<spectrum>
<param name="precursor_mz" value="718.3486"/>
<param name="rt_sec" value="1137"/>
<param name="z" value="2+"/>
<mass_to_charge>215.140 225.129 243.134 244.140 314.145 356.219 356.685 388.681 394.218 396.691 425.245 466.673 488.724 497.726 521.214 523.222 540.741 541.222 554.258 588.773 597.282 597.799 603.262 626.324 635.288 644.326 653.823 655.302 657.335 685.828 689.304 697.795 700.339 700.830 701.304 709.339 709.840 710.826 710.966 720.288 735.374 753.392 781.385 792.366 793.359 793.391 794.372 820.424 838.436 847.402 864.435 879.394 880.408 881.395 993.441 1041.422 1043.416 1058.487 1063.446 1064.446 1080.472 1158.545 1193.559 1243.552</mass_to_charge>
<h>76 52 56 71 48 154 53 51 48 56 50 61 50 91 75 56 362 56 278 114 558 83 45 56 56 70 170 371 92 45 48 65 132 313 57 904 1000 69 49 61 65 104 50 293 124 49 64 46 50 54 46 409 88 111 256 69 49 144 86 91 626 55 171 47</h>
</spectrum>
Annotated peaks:
y4+: 554.26
y5+: 655.30
y6+: 792.37
y6++: 396.69
y7+: 879.39
y8+: 993.44
y9+: 1080.47
y9++: 540.74
y10+: 1193.56
y10++: 597.28
y11++: 653.82
b2+: 243.13
b3+: 356.22
b6+: 644.33
b7+: 781.39
y9-NH3+: 1063.45
y10-NH3++: 588.77
b4-H2O+: 425.25
b11-H2O+: 1243.55
a2+: 215.14
a7+: 753.39
p-H2O++: 709.34
p-H2O++ 13C: 709.84
y9-NH3+ 13C: 1064.45
Likeliest peptide: ELLSNSHTYSER (confidence 99%)
Modifications: none
Chemical formula: C60H94N18O23
Mass error: +6.1 ppm
Share of listed intensity explained: 69%
Bonds covered: 8 of 11
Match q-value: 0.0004
Order not shown by the fragments: Y9-R12

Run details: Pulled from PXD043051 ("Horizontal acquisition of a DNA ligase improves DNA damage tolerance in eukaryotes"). The sample material stems from Adineta vaga. Experimental condition: material: whole animal soluble protein extract. The digestion used trypsin. Which instrument? timsTOF Pro.